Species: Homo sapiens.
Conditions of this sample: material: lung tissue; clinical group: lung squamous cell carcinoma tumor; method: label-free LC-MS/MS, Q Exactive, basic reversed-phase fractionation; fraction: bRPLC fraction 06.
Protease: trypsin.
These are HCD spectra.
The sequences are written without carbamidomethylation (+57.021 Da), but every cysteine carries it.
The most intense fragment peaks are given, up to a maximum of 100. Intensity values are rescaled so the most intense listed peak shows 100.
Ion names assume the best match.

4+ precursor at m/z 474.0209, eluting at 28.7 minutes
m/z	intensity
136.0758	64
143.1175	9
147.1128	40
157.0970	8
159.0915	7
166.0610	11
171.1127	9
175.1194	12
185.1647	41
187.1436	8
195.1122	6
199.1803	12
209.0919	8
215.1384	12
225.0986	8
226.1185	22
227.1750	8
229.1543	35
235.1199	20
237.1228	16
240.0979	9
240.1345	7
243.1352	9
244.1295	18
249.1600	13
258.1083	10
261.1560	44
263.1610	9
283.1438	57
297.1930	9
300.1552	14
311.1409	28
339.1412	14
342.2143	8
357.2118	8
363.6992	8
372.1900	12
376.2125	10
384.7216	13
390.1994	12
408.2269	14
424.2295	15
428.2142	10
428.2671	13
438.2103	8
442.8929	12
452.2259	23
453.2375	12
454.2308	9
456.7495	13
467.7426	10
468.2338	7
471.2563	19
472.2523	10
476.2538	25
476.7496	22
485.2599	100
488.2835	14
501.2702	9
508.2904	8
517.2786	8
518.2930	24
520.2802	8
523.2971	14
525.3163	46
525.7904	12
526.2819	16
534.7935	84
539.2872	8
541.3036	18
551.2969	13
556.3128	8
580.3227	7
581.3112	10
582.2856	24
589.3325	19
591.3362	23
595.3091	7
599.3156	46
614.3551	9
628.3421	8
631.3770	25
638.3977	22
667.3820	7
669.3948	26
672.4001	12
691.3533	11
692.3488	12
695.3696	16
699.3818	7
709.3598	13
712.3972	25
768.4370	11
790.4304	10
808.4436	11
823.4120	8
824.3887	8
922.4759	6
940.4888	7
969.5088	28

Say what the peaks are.
- 143.1175: GL-CO internal
- 147.1128: y1
- 157.0970: VG internal
- 171.1127: GL internal
- 199.1803: LL-CO internal
- 215.1384: LE-CO internal
- 225.0986: SH internal
- 227.1750: LL internal
- 240.0979: EQ-H2O internal
- 243.1352: LE internal
- 244.1295: y2-NH3
- 258.1083: EQ internal
- 261.1560: y2
- 300.1552: GLE internal
- 339.1412: GGSH internal
- 342.2143: b3
- 372.1900: y3-H2O
- 376.2125: y6-NH3 2+
- 384.7216: y6 2+
- 390.1994: y3
- 428.2142: GLEQ internal
- 454.2308: b4-NH3
- 456.7495: y8 2+
- 471.2563: b4
- 476.2538: y9-H2O 2+
- 476.7496: y9-NH3 2+
- 485.2599: y9 2+
- 501.2702: y4-NH3
- 508.2904: HLKE internal
- 518.2930: y4
- 525.7904: y10-H2O 2+
- 526.2819: y10-NH3 2+
- 534.7935: y10 2+
- 582.2856: b5-NH3
- 591.3362: y11 2+
- 599.3156: b5
- 614.3551: y5-NH3
- 631.3770: y5
- 695.3696: b6-NH3
- 712.3972: b6
- 768.4370: y6
- 969.5088: y9

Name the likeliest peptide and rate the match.
(+43.01)-KGLEQLLVGGSHLKENK, probability 0.99

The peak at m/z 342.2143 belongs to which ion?
What appears at m/z 342.2143 is b3, namely the first 3 residues (KGL), charge 1+.